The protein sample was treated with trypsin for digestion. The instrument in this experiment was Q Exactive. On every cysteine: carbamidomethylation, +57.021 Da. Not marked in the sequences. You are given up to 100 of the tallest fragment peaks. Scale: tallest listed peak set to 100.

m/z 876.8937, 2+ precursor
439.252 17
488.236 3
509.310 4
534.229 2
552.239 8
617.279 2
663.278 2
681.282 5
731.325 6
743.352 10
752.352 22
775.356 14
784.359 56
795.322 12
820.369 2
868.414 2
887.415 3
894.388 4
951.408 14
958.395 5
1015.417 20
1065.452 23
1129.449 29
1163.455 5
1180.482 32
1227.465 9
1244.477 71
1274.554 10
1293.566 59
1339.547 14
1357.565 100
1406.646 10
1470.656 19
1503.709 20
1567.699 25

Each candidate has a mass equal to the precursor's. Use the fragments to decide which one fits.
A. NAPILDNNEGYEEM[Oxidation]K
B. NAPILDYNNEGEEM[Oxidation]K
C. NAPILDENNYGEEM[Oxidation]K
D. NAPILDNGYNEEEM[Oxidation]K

(D)

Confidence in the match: 99%
Interpreted peaks: y11+ = 1357.565 | y10+ = 1244.477 | y11-CH4SO+ = 1293.566 | y13++ = 784.359 | y10-CH4SO+ = 1180.482 | y9+ = 1129.449 | y13+ = 1567.699 | y9-CH4SO+ = 1065.452 | y13-CH4SO++ = 752.352 | y13-CH4SO+ = 1503.709 | y8+ = 1015.417 | y12+ = 1470.656 | y11-H2O+ = 1339.547 | y8-CH4SO+ = 951.408 | y13-H2O++ = 775.356 | y6+ = 795.322 | y12-CH4SO+ = 1406.646 | y10-NH3+ = 1227.465 | y4+ = 552.239 | y6-CH4SO+ = 731.325 | y5+ = 681.282 | y7+ = 958.395 | b5+ = 509.310 | y7-CH4SO+ = 894.388 | y4-CH4SO+ = 488.236 | y4-H2O+ = 534.229 | y5-H2O+ = 663.278 | y5-CH4SO+ = 617.279